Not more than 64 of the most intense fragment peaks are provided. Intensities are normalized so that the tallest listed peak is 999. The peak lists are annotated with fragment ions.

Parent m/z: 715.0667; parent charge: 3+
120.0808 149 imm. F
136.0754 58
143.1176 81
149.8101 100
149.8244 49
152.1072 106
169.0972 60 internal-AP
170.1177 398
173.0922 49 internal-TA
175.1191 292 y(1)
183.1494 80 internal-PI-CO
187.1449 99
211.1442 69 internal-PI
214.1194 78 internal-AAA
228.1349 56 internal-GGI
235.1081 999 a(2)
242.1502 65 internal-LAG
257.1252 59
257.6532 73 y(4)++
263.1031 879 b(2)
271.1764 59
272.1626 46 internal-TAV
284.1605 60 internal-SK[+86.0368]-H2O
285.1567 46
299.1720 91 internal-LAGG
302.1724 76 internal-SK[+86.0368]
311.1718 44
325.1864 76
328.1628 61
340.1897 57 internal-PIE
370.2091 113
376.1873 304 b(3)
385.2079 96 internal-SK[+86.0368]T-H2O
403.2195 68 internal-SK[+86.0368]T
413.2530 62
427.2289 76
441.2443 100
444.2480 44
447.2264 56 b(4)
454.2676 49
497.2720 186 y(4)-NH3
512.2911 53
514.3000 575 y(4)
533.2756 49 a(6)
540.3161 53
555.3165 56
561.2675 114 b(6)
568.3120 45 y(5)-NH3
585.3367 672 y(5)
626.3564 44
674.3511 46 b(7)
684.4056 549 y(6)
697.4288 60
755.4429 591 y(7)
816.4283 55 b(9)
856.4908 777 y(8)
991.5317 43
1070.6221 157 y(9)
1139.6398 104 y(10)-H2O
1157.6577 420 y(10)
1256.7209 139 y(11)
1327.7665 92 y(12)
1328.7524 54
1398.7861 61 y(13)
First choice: DFLAGGIAAAVSK[+86.0368]TAVAPIER
Estimated confidence: 90%
Chemical formula: C96H159N25O30; Precursor mass error: +4.6 ppm; Explained intensity: 80%; Protein's organism: Mus musculus; Measured neutral mass: 2142.178 Da

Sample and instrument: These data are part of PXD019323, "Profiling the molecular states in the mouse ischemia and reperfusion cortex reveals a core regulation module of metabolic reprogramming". Sample source (organism): Mus musculus. The peptides result from digestion with trypsin. Acquisition details: instrument Q Exactive Plus, fragmentation HCD.